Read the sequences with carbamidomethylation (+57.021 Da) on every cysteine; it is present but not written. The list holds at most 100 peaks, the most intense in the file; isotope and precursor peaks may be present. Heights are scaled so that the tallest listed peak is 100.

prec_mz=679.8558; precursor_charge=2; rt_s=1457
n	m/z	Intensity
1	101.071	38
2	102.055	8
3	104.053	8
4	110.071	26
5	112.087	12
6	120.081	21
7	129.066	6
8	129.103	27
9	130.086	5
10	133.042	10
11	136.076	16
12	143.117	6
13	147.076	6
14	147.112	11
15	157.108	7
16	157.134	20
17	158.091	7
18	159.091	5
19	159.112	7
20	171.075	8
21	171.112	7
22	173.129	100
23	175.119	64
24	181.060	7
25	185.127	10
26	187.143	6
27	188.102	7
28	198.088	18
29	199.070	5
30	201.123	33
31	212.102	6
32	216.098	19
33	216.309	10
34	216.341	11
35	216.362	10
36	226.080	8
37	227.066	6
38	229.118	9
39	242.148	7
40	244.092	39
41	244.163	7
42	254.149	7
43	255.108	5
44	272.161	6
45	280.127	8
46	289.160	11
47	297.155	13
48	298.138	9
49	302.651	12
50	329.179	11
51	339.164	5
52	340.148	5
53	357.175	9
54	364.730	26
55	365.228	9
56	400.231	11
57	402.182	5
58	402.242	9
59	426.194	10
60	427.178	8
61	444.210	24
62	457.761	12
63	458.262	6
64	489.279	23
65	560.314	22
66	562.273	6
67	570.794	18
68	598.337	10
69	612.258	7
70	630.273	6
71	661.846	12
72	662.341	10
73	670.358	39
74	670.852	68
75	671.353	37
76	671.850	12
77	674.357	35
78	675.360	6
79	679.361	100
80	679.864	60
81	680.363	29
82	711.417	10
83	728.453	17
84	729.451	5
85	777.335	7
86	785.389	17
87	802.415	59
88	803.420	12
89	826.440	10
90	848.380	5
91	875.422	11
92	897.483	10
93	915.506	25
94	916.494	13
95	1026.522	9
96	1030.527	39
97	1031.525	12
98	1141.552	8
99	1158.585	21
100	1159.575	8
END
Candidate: SIQDIQNASLNR
Posterior probability: 99%
Chemical formula: C55H95N19O21; Monoisotopic mass: 1357.6950 Da; Error: +1.5 ppm; Explained intensity: 51%; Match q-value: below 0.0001; Protein: Uncharacterized protein (EmuJ_001187800, A0A068XUM5); Position in protein: 115-126; Taxon: Echinococcus multilocularis; Order taken from the database: S1-I2
Peak labels: 173.129 is a2; 670.852 is parent-H2O++; 175.119 is y1; 802.415 is y7; 244.092 is QD internal; 1030.527 is y9; 101.071 is Imm-Q; 671.353 is parent-H2O++ isotope; 674.357 is y6; 201.123 is b2; 915.506 is y8; 444.210 is b4; 489.279 is y4; 560.314 is y5; 1158.585 is y10; 216.098 is QD-CO internal; 570.794 is y10-H2O++; 785.389 is y7-NH3; 803.420 is y7 isotope; 1031.525 is y9 isotope; 112.087 is Imm-R-NH3; 671.850 is parent-H2O++ 2nd isotope; 329.179 is b3; 289.160 is y2; 426.194 is b4-H2O; 897.483 is y8-H2O; 357.175 is IQD internal; 229.118 is DI internal; 402.242 is y3; 1141.552 is y10-NH3; 427.178 is b4-NH3; 254.149 is ASL-H2O internal; 157.108 is y1-H2O; 242.148 is IQ internal; 158.091 is y1-NH3; 272.161 is ASL internal; 675.360 is y6 isotope

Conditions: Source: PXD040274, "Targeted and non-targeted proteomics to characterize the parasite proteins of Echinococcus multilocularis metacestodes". Organism of origin: Echinococcus multilocularis. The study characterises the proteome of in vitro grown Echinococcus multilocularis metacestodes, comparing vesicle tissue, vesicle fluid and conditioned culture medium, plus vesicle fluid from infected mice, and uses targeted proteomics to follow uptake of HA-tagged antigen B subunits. Recorded for this sample: material: metacestode vesicle tissue; method: nanoLC C18, Q Exactive, data-dependent label-free. Protease used: trypsin. Peptides were fragmented with HCD.